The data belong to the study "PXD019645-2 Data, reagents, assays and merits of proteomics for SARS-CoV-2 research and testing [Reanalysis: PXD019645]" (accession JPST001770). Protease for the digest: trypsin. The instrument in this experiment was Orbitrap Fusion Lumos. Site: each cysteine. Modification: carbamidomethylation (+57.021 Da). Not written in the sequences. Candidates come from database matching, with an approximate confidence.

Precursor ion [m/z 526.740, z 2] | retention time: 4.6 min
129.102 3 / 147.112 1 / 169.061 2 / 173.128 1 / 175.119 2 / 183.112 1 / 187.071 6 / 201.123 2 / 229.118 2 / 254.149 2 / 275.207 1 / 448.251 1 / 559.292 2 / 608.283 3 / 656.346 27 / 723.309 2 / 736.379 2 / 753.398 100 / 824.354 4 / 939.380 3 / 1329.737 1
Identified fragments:
ion	m/z
y1	175.12
a2	201.12
b2	229.12
y4	448.25
y5	608.28
y6	723.31
y7	824.35
y8	939.38
Possible sequences: {"LDTDCSVSR": "probable"}
Mods: only the fixed ones; Monoisotopic mass: 1051.4604 Da; Intensity explained: 12%; Bonds covered: 6 of 8